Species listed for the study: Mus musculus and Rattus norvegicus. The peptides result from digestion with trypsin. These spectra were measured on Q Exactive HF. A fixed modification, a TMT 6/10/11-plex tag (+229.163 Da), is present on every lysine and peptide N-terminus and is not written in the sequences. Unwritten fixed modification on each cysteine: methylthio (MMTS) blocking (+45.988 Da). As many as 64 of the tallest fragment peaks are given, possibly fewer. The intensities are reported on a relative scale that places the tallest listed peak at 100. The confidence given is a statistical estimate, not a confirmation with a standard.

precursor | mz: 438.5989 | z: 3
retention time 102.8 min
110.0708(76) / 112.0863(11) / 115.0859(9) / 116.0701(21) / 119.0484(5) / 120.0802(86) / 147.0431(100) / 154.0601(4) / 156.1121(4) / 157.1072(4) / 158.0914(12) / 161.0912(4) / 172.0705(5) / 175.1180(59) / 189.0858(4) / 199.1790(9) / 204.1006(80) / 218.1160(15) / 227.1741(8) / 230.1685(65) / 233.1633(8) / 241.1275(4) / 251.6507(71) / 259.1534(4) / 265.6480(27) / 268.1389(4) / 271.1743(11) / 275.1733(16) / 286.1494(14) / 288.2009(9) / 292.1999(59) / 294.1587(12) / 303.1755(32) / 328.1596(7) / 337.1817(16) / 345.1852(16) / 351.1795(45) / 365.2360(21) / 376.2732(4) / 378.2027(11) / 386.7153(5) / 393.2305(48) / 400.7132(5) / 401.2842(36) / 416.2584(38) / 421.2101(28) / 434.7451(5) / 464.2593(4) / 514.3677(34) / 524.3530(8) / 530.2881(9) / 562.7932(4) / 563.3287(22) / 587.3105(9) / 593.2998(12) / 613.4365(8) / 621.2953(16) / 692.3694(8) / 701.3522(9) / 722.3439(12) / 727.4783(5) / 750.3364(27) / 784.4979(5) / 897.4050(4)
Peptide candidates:
1) YHGNVILLR (0.99)
Formula: C58[13C]4H101N16[15N]O14
Monoisotopic mass: 1312.7818 Da
Mass error: -5.3 ppm
Matched intensity: 39%
Measured neutral mass: 1312.775 Da
Residues the ladder does not order: none
Peaks accounted for: 110.0708 = immonium H, 112.0863 = immonium R-NH3, 157.1072 = y1-H2O, 158.0914 = y1-NH3, 175.1180 = y1, 230.1685 = cleaved tag, 265.6480 = b2++, 271.1743 = y2-NH3, 288.2009 = y2, 294.1587 = b3++, 351.1795 = b4++, 365.2360 = a1, 393.2305 = b1, 400.7132 = b5++, 401.2842 = y3, 514.3677 = y4, 530.2881 = b2, 587.3105 = b3, 613.4365 = y5, 701.3522 = b4, 727.4783 = y6, 784.4979 = y7